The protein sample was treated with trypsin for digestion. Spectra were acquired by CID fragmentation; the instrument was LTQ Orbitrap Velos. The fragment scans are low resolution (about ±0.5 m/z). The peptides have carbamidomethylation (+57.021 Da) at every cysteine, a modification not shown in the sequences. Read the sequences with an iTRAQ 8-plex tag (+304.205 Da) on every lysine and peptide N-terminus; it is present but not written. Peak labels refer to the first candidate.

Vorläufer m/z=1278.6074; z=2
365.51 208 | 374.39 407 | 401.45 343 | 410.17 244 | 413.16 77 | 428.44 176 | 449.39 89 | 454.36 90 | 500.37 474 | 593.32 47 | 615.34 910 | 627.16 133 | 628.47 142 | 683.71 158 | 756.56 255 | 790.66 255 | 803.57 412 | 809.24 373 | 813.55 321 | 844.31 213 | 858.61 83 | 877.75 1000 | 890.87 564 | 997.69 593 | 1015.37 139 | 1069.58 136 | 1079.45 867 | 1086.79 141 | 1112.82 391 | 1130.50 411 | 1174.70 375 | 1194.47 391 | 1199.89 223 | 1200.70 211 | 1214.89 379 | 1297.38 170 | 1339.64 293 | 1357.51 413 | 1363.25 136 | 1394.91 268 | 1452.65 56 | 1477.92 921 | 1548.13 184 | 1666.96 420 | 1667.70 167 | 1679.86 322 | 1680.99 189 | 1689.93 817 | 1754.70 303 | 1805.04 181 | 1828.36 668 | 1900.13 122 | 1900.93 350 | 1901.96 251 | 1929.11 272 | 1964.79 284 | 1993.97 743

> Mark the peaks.
| m/z | ion |
|---|---|
| 401.45 | y3 |
| 500.37 | y4 |
| 615.34 | y5 |
| 1079.45 | y9 |
| 1194.47 | y10 |
| 1357.51 | y11 |
| 1666.96 | y14 |
| 449.39 | b2 |
| 593.32 | b4 |
| 803.57 | b6 |
| 890.87 | b7 |
| 1086.79 | b9 |
| 1199.89 | b10 |
| 1477.92 | b12 |
| 1679.86 | b14 |
| 1339.64 | y11-H2O |
| 1452.65 | y12-H2O |
| 877.75 | y15^2 or y7 |
| 1200.70 | b10 iso1 |
| 1680.99 | b14 iso1 |

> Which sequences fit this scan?
SGGSPLSPVIYDSDM(ox)DDVPER
Confidence: near certain, 99%

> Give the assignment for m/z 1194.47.
m/z: 1194.47 | Ion: y10 | Description: the last 10 residues (DSDMDDVPER), charge 1+

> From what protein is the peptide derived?
Seizure 6-like protein 2 (Sez6l2, A6I9J3, Rattus norvegicus), residues 408 to 428.

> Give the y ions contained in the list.
y3, y4, y5, y9, y10, y11 and y14.

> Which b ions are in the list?
b2, b4, b6, b7, b9, b10, b12 and b14.